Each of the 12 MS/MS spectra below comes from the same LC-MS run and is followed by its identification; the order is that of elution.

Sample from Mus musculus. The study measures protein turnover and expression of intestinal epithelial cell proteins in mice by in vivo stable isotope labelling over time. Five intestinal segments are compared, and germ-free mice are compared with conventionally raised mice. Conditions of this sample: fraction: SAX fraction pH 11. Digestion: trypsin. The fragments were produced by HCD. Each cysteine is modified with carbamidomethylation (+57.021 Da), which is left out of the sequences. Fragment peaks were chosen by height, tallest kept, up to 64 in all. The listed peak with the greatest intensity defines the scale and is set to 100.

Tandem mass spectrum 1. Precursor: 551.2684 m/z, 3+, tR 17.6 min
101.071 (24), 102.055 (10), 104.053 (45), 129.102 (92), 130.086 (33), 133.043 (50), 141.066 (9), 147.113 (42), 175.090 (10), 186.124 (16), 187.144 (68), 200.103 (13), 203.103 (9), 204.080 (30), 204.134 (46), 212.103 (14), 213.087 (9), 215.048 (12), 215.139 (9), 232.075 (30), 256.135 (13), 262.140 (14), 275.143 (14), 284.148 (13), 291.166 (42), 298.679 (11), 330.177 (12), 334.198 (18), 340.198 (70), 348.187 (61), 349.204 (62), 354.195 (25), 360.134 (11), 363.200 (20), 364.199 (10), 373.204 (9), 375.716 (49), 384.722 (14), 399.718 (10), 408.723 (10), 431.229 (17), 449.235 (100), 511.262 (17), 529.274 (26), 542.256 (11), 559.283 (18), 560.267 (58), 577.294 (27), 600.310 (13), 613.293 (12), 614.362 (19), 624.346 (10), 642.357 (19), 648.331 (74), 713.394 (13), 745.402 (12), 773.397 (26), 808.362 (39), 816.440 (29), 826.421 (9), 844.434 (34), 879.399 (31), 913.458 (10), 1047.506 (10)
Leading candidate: EKRDLMACAQTGSGK [confident, 99%]
Elemental formula: C65H114N22O24S2; Mass error: +1.0 ppm; Neutral mass: 1650.783 Da
Ion assignments:
101.071,imm Q
102.055,a1
104.053,imm M
129.102,y1-H2O
130.086,y1-NH3
133.043,imm C(cam)
147.113,y1
186.124,y2-H2O
200.103,int. AQ
204.080,int. AC-CO
204.134,y2
232.075,int. AC
256.135,b4-H2O 2+
291.166,y3
330.177,y4-H2O
348.187,y4
360.134,int. CAQ
431.229,y5-H2O
449.235,y5
511.262,b4-H2O
529.274,b4
559.283,y6-H2O
560.267,y6-NH3
577.294,y6
614.362,a5
624.346,b5-H2O
642.357,b5
648.331,y7
745.402,a6
773.397,b6
808.362,y8
816.440,a7
826.421,b7-H2O
844.434,b7
879.399,y9

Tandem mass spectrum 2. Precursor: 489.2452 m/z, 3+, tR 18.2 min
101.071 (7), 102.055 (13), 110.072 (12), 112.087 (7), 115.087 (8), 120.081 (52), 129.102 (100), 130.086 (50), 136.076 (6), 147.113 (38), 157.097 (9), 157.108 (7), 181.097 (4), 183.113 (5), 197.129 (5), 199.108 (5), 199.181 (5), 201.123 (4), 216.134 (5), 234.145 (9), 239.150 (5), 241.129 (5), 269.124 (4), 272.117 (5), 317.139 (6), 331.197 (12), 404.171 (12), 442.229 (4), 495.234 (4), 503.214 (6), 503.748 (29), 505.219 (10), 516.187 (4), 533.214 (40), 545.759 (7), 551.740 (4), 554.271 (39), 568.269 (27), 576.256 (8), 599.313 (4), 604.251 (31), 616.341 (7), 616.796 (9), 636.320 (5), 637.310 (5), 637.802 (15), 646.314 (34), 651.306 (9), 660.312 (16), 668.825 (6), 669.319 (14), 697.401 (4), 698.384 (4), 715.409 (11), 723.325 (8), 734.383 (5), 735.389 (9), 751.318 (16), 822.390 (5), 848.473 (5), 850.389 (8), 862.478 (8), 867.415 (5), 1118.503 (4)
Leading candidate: RCSEAFVREPSK [confident, 99%]
Elemental formula: C61H100N20O20S; Mass error: -0.4 ppm; Source protein: Carnitine O-palmitoyltransferase 2, mitochondrial (Cpt2, P52825); Organism: Mus musculus; Neutral mass: 1464.714 Da
Ion assignments:
102.055,imm E
112.087,imm R-NH3
120.081,imm F
129.102,y1-H2O
130.086,y1-NH3
147.113,y1
157.097,y3-H2O 2+
216.134,y2-H2O
234.145,y2
317.139,b2
331.197,y3
404.171,b3
442.229,y4-H2O
495.234,b8-NH3 2+
503.748,b8 2+
505.219,a4
516.187,b4-NH3
533.214,b4
568.269,b9 2+
576.256,a5
599.313,y5-NH3
604.251,b5
616.341,y5
616.796,b10 2+
646.314,y11-H2O 2+
651.306,b11-H2O 2+
660.312,b11 2+
697.401,y6-H2O
698.384,y6-NH3
715.409,y6
723.325,a6
751.318,b6
822.390,a7
850.389,b7
862.478,y7
1118.503,b9-NH3

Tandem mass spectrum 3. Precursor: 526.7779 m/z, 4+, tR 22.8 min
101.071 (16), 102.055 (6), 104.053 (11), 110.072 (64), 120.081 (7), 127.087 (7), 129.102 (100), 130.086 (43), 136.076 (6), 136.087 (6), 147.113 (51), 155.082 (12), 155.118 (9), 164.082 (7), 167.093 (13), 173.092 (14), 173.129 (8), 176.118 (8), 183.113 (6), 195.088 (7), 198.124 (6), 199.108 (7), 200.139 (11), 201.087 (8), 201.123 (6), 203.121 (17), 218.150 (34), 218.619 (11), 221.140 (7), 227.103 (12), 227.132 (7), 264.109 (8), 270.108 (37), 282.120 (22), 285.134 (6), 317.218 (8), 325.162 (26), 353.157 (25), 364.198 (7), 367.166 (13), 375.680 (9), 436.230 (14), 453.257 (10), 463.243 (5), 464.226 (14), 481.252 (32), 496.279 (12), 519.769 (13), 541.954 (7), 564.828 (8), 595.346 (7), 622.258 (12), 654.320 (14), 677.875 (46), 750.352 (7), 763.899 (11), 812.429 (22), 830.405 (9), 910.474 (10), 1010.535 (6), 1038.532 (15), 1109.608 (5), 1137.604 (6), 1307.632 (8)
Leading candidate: KASGHPGDPESQQRLAQVAK [fairly confident, 90%]
Elemental formula: C88H146N30O30; Mass error: +0.2 ppm; Source protein: Talin-1 (Tln1, P26039); Organism: Mus musculus; Neutral mass: 2103.082 Da
Ion assignments:
101.071,imm Q
102.055,imm E
110.072,imm H
127.087,int. PG-CO
129.102,y1-H2O
130.086,y1-NH3
147.113,y1
155.082,int. PG
167.093,int. GH-CO
183.113,b2-NH3
195.088,int. GH
199.108,int. PE-CO
200.139,b2
201.123,y2-NH3
218.150,y2
227.103,int. PE
264.109,int. SGH-H2O
270.108,int. PGD
282.120,int. SGH
317.218,y3
353.157,int. ASGH
367.166,b8-NH3 2+
375.680,b8 2+
453.257,a5
463.243,b5-H2O
464.226,b5-NH3
481.252,b5
541.954,y15 3+
564.828,y10 2+
677.875,y12 2+
750.352,b8
763.899,y14 2+
812.429,y15 2+

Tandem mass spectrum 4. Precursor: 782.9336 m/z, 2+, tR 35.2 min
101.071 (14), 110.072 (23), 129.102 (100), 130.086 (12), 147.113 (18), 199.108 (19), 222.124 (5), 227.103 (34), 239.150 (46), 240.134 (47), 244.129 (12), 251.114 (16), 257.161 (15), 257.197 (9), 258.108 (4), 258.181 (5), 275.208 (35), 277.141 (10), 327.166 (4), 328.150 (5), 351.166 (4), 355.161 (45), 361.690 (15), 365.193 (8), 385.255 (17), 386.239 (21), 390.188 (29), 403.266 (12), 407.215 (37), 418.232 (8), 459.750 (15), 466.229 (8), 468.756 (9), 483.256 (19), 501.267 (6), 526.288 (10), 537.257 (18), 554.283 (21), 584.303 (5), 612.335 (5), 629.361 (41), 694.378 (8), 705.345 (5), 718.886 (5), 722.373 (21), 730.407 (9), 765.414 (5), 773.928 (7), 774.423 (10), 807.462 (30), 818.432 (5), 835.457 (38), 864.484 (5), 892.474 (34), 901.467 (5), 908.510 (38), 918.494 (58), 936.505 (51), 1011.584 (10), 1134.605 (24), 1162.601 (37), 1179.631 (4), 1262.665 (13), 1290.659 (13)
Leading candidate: (ac)-AHRFPALTPEQKK [confident, 99%]
Elemental formula: C71H113N21O19; Mass error: +0.3 ppm; Source protein: Fructose-bisphosphate aldolase B (Aldob, Q91Y97); Organism: Mus musculus; Neutral mass: 1563.853 Da
Ion assignments:
101.071,imm Q
110.072,imm H
129.102,y1-H2O
130.086,y1-NH3
147.113,y1
199.108,int. TP
227.103,int. PE
251.114,b2
257.161,int. QK
257.197,y2-H2O
258.108,int. EQ
258.181,y2-NH3
275.208,y2
328.150,int. TPE
355.161,int. PEQ
361.690,b6 2+
385.255,y3-H2O
386.239,y3-NH3
390.188,b3-NH3
403.266,y3
407.215,b3
418.232,b7 2+
459.750,b8-H2O 2+
468.756,b8 2+
483.256,int. PEQK
526.288,a4
537.257,b4-NH3
554.283,b4
612.335,y5-NH3
629.361,y5
694.378,a6
705.345,b6-NH3
722.373,b6
730.407,y6
773.928,prec-H2O 2+
774.423,prec-NH3 2+
807.462,a7
818.432,b7-NH3
835.457,b7
908.510,a8
918.494,b8-H2O
936.505,b8
1011.584,y9
1134.605,a10
1162.601,b10
1262.665,a11
1290.659,b11

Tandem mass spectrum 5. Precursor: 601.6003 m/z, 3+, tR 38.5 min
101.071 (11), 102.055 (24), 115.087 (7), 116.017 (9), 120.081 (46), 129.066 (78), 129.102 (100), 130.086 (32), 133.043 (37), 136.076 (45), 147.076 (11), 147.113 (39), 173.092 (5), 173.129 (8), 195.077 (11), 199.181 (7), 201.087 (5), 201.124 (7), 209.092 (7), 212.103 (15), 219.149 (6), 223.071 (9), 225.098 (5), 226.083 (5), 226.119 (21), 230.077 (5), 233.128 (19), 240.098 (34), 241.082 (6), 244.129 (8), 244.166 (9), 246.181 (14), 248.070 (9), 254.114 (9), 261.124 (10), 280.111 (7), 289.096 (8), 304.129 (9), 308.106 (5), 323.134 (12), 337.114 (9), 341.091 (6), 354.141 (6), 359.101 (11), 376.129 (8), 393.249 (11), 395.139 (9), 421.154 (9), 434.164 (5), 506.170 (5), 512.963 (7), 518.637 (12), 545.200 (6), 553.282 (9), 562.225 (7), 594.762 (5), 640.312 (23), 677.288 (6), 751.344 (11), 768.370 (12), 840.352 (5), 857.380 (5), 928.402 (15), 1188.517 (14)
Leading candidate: EQNDKPYCQSCFVK [confident, 99%]
Elemental formula: C76H115N21O26S2; Mass error: +1.5 ppm; Source protein: Paxillin (Pxn, Q8VI36); Organism: Mus musculus; Neutral mass: 1801.779 Da
Ion assignments:
101.071,imm Q
102.055,a1
120.081,imm F
129.102,y1-H2O
130.086,y1-NH3
133.043,imm C(cam)
136.076,imm Y
147.113,y1
240.098,b2-H2O
241.082,b2-NH3
246.181,y2
354.141,b3-H2O
376.129,int. CQS
393.249,y3
395.139,int. SCF
421.154,int. PYC
553.282,y4
594.762,y9 2+
640.312,y5
751.344,y6-NH3
768.370,y6
857.380,b7-H2O
928.402,y7
1188.517,y9

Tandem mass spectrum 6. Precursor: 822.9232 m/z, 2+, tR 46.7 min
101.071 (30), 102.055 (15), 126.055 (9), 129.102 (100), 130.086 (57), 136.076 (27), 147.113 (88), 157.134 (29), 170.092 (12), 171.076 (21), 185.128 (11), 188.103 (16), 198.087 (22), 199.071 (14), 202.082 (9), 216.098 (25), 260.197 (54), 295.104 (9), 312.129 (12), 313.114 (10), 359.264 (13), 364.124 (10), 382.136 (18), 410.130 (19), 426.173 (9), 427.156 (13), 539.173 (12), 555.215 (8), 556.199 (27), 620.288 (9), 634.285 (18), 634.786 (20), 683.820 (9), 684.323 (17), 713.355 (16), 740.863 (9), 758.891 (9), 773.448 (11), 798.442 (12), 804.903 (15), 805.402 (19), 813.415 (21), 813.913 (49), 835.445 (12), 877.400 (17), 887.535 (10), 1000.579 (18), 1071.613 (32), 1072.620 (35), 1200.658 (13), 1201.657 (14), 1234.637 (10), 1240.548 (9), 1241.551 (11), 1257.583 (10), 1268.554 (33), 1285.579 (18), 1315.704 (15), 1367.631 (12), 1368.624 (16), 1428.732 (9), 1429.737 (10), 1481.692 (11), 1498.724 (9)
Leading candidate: QSNNEANLREEVLK selected as M+1 [fairly confident, 90%]
Elemental formula: C67H114N22O26; Neutral mass: 1643.832 Da (M+1 peak)
Ion assignments:
101.071,a1
102.055,imm E
129.102,y1-H2O
130.086,y1-NH3
147.113,y1
188.103,a2
198.087,b2-H2O
199.071,b2-NH3
202.082,int. SN
216.098,b2
260.197,y2
312.129,b3-H2O
313.114,b3-NH3
359.264,y3
426.173,b4-H2O
427.156,b4-NH3
555.215,b5-H2O
556.199,b5-NH3
634.285,b11-H2O 2+
634.786,b11-H2O 2+ iso1
683.820,b12-H2O 2+
684.323,b12-H2O 2+ iso1
740.863,b13-NH3 2+
773.448,y6
813.415,prec-H2O 2+
813.913,prec-NH3 2+
1000.579,y8
1071.613,y9
1072.620,y9 iso1
1200.658,y10
1201.657,y10 iso1
1257.583,a11
1268.554,b11-NH3
1285.579,b11
1367.631,b12-NH3
1368.624,b12-NH3 iso1
1428.732,y12
1429.737,y12 iso1

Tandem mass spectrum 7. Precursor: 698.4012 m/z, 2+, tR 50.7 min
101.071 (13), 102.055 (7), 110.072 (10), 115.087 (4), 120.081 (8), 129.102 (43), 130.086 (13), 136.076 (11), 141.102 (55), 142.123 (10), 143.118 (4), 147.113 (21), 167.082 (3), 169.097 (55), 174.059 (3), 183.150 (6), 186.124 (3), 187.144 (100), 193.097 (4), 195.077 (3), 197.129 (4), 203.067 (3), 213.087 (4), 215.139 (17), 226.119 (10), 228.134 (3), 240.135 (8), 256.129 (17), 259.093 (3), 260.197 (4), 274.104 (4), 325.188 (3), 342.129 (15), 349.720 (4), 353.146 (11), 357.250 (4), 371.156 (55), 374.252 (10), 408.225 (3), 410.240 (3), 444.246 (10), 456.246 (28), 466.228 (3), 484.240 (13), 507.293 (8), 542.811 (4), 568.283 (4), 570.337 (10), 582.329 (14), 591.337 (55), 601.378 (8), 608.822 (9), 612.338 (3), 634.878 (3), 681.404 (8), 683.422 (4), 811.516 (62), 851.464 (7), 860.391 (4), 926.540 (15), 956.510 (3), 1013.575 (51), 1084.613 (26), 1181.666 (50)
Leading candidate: TIPASDLPQVRAK [confident, 99%]
Elemental formula: C61H106N18O19; Mass error: -0.2 ppm; Source protein: Unconventional myosin-Id (Myo1d, Q5SYD0); Organism: Mus musculus; Neutral mass: 1394.788 Da
Ion assignments:
101.071,imm Q
129.102,y1-H2O
130.086,y1-NH3
141.102,int. PA-CO
147.113,y1
169.097,int. PA
187.144,a2
197.129,b2-H2O
203.067,int. SD
215.139,b2
226.119,int. PQ
228.134,int. QV
256.129,int. PAS
274.104,int. ASD
325.188,int. PQV
349.720,y6 2+
371.156,int. PASD
374.252,y3
484.240,int. PASDL
507.293,y9 2+
542.811,y10 2+
582.329,y11-H2O 2+
591.337,y11 2+
601.378,y5
681.404,y6-NH3
811.516,y7
926.540,y8
1013.575,y9
1084.613,y10
1181.666,y11

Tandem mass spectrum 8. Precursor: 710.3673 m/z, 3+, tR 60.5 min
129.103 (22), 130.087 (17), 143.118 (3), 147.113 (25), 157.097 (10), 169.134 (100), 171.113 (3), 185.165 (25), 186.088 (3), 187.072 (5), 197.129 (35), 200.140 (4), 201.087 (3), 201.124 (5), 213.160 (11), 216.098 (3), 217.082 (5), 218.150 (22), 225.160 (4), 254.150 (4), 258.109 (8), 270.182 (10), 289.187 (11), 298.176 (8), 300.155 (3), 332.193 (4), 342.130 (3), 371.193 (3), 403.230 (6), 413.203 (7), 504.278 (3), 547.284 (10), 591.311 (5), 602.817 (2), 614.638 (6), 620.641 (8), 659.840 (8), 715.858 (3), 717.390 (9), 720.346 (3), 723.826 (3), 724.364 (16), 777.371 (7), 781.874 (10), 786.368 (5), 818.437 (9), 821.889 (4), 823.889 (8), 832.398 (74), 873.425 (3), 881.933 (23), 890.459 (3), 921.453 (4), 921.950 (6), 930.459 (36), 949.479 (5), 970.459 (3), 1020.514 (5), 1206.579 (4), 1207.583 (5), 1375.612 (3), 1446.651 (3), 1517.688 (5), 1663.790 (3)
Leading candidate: VGIPVTDENGTRLGESTNAAK [confident, 99%]
Elemental formula: C88H149N27O34; Mass error: +1.9 ppm; Source protein: Sideroflexin-1 (Sfxn1, Q99JR1); Organism: Mus musculus; Neutral mass: 2128.080 Da
Ion assignments:
129.103,a2
130.087,y1-NH3
143.118,int. GI-CO
147.113,y1
157.097,b2
169.134,int. PV-CO
171.113,int. GI
186.088,int. NA
187.072,int. GE
197.129,int. PV
200.140,y2-H2O
201.124,y2-NH3
216.098,int. TN
217.082,int. TD
218.150,y2
270.182,b3
289.187,y3
298.176,int. PVT
300.155,int. LGE
403.230,y4
413.203,int. PVTD
504.278,y5
591.311,y6
602.817,y12 2+
620.641,y18 3+
659.840,y13 2+
724.364,y14 2+
777.371,y8
781.874,y15 2+
823.889,y16-NH3 2+
832.398,y16 2+
873.425,y9-NH3
881.933,y17 2+
890.459,y9
921.453,y18-H2O 2+
921.950,y18-NH3 2+
930.459,y18 2+
1663.790,y16

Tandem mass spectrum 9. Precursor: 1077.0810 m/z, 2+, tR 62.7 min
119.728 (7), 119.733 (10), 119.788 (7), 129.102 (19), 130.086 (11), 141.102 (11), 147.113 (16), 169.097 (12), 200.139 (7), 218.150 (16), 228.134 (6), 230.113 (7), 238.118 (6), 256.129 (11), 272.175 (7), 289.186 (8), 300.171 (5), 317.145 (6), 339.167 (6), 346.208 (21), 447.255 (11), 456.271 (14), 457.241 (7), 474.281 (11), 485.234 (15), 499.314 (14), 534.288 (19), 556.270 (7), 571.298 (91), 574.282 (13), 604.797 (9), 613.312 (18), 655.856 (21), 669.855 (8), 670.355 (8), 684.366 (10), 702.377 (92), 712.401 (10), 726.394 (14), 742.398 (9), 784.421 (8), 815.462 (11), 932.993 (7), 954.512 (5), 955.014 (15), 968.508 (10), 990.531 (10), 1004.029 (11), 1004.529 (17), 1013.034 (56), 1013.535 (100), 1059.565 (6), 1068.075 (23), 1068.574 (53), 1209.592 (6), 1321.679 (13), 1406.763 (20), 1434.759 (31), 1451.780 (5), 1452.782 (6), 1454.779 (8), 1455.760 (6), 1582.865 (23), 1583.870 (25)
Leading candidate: LWRDGRGAAQNIIPASTGAAK [confident, 99%]
Elemental formula: C93H153N31O28; Mass error: -1.2 ppm; Neutral mass: 2152.147 Da
Ion assignments:
129.102,y1-H2O
130.086,y1-NH3
141.102,int. PA-CO
147.113,y1
169.097,int. PA
200.139,y2-H2O
218.150,y2
228.134,int. NI
230.113,int. TGA
238.118,int. PAS-H2O
256.129,int. PAS
272.175,a2
289.186,y3
300.171,b2
317.145,int. ASTG
346.208,y4
447.255,y5
456.271,b3
485.234,int. PASTGA
534.288,y6
571.298,b4
604.797,b11-NH3 2+
613.312,b11 2+
669.855,b12 2+
670.355,b12 2+ iso1
684.366,y8-H2O
702.377,y8
726.394,b13 2+
784.421,b6
815.462,y9
932.993,b18 2+
968.508,b19 2+
1004.029,b20 2+
1004.529,b20 2+ iso1
1068.075,prec-H2O 2+
1068.574,prec-NH3 2+
1321.679,b12-NH3
1434.759,b13-NH3
1451.780,b13
1452.782,b13 iso1
1582.865,y17
1583.870,y17 iso1

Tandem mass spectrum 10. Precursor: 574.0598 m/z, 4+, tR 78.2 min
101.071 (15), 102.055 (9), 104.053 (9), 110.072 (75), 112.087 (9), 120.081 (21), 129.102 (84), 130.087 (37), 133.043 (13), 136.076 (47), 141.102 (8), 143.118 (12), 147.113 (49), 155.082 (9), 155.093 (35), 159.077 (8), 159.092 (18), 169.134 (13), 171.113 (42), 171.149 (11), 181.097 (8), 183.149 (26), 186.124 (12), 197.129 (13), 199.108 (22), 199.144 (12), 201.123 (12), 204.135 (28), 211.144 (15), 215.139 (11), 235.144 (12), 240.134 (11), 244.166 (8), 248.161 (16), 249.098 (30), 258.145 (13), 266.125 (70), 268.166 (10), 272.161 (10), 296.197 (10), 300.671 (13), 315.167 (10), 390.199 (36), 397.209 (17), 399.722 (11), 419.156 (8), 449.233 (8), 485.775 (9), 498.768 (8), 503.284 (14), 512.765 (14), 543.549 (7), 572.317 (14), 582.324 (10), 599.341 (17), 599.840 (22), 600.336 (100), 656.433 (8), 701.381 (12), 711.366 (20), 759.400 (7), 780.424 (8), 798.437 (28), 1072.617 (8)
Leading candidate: HQPDGKYVVVTGITPTPLGEGK [fairly confident, 90%]
Elemental formula: C103H165N27O32; Mass error: -0.6 ppm; Source protein: C-1-tetrahydrofolate synthase, cytoplasmic (Mthfd1, Q922D8); Organism: Mus musculus; Neutral mass: 2292.210 Da
Ion assignments:
101.071,imm Q
102.055,imm E
110.072,imm H
129.102,y1-H2O
130.087,y1-NH3
136.076,imm Y
143.118,int. GI-CO
147.113,y1
159.077,int. TG
171.113,int. GI
171.149,int. VV-CO
181.097,int. TP-H2O
183.149,int. PL-CO
186.124,y2-H2O
197.129,int. IT-H2O
199.108,int. TP
199.144,int. VV
201.123,int. VT
204.135,y2
211.144,int. PL
215.139,int. IT
240.134,int. VTG-H2O
249.098,b2-NH3
258.145,int. VTG
266.125,b2
268.166,int. PLG
272.161,int. TGI
300.671,y6 2+
315.167,y3-H2O
390.199,y4
397.209,int. TPTP
399.722,y8 2+
503.284,y5
512.765,b9 2+
582.324,y6-H2O
600.336,y6
701.381,y7
780.424,y8-H2O
798.437,y8

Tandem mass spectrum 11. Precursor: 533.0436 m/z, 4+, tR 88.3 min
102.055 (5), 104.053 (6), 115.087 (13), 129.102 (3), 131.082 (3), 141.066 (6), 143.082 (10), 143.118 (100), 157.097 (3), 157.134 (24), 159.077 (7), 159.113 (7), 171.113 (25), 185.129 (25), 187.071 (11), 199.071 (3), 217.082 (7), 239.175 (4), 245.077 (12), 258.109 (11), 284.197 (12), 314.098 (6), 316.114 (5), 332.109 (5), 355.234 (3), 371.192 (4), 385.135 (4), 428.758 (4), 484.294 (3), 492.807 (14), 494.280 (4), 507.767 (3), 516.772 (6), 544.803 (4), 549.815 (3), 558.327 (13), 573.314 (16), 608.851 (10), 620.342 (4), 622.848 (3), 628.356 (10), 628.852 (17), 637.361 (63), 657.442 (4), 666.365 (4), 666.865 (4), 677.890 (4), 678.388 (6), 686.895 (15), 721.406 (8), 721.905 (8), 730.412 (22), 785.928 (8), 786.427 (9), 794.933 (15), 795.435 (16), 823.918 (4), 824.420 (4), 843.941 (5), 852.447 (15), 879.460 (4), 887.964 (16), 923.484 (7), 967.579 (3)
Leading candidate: GILAADESVGTMGNRLQRIK [confident, 99%]
Elemental formula: C89H157N29O29S; Mass error: +1.4 ppm; Source protein: Fructose-bisphosphate aldolase B (Aldob, Q91Y97); Organism: Mus musculus; Neutral mass: 2128.145 Da
Ion assignments:
102.055,imm E
104.053,imm M
115.087,int. AA-CO
129.102,y1-H2O
131.082,int. GT-CO
141.066,int. GT-H2O
143.082,int. AA
143.118,a2
157.097,int. VG
157.134,int. LA-CO
159.077,int. GT
171.113,b2
185.129,int. LA
187.071,int. AD
199.071,int. ES-H2O
217.082,int. ES
245.077,int. DE
258.109,int. AAD
284.197,b3
314.098,int. DES-H2O
316.114,int. ADE
332.109,int. DES
355.234,b4
371.192,int. LAAD
484.294,y8-NH3 2+
492.807,y8 2+
549.815,y9-NH3 2+
558.327,y9 2+
608.851,y10 2+
628.356,y11-H2O 2+
628.852,y11-NH3 2+
637.361,y11 2+
657.442,y5
677.890,y12-H2O 2+
678.388,y12-NH3 2+
686.895,y12 2+
721.406,y13-H2O 2+
721.905,y13-NH3 2+
730.412,y13 2+
785.928,y14-H2O 2+
786.427,y14-NH3 2+
794.933,y14 2+
795.435,y14 2+ iso1
843.941,y15-NH3 2+
852.447,y15 2+
879.460,y16-NH3 2+
887.964,y16 2+
923.484,y17 2+
967.579,y8-NH3

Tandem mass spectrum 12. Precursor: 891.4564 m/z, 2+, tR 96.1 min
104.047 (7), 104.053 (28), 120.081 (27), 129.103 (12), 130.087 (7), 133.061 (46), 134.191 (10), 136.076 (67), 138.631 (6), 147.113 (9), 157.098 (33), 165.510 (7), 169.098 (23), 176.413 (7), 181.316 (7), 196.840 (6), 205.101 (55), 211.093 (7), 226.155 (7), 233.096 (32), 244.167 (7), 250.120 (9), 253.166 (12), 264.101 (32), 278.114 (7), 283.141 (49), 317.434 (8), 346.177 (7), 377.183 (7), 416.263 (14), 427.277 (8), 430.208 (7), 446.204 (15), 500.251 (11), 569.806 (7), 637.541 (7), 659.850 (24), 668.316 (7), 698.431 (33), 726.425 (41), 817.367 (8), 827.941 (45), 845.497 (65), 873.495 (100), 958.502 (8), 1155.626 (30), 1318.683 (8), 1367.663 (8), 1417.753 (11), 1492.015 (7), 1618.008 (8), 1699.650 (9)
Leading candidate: LRGQTGIFPANYVTMN [fairly confident, 90%]
Elemental formula: C79H124N22O23S; Mass error: +2.9 ppm; Source protein: SH3 domain-containing YSC84-like protein 1 (Sh3yl1, O08641); Organism: Mus musculus; Neutral mass: 1780.898 Da
Ion assignments:
104.053,imm M
120.081,imm F
133.061,y1
136.076,imm Y
169.098,int. PA
205.101,int. TM-CO
233.096,int. TM
250.120,int. NY-CO
253.166,b2-NH3
264.101,y2
278.114,int. NY
283.141,int. PAN
377.183,int. NYV
430.208,int. FPAN
446.204,y4-H2O
569.806,b11-NH3 2+
659.850,b12 2+
698.431,a7
726.425,b7
845.497,a8
873.495,b8
1155.626,b11
1318.683,b12
1417.753,b13